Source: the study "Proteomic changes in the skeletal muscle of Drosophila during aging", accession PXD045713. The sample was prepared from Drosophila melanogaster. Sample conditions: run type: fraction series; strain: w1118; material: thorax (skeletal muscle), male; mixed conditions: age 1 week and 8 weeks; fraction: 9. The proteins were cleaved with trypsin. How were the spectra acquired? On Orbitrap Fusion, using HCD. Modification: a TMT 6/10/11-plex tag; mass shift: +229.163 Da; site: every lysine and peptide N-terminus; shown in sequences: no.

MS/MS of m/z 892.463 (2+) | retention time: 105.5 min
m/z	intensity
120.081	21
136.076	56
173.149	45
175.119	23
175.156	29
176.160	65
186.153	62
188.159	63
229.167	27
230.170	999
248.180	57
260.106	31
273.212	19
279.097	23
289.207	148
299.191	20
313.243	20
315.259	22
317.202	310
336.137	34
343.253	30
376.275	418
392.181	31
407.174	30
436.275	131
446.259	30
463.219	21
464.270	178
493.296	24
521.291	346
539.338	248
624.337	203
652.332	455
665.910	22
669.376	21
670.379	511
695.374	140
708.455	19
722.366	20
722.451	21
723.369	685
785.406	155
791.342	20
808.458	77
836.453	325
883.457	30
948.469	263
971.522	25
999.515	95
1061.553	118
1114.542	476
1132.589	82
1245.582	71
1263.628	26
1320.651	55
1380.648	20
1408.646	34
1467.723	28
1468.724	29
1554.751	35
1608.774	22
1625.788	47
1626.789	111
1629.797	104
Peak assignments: 376.275 (y1), 539.338 (y2), 670.379 (y3), 785.406 (y4), 948.469 (y5), 1061.553 (y6), 1132.589 (y7), 1263.628 (y8), 1320.651 (y9), 1467.723 (y10), 317.202 (b1), 464.270 (b2), 521.291 (b3), 652.332 (b4), 723.369 (b5), 836.453 (b6), 999.515 (b7), 1114.542 (b8), 1245.582 (b9), 1408.646 (b10), 446.259 (b2-18), 289.207 (a1), 436.275 (a2), 493.296 (a3), 624.337 (a4), 695.374 (a5), 808.458 (a6), 971.522 (a7), 1380.648 (a10), 883.457 (parent-18^2), 260.106 (int GMA), 279.097 (int YD), 336.137 (int FGM), 392.181 (int IYD), 407.174 (int FGMA), 463.219 (int AIYD), 120.081 (F immonium), 136.076 (Y immonium), 230.170 (whole tag), 1468.724 (y10 M+1)
Assignment: SFGMAIYDMYK
Match probability: 99%
Alternatives: none
Modified residues: only the fixed ones
Molecular formula: C77[13C]8H128N14[15N]2O21S2
Theoretical neutral mass: 1782.9090 Da
Explained intensity: 88%
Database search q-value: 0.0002
Taxon: Drosophila melanogaster
Observed mass: 1782.911 Da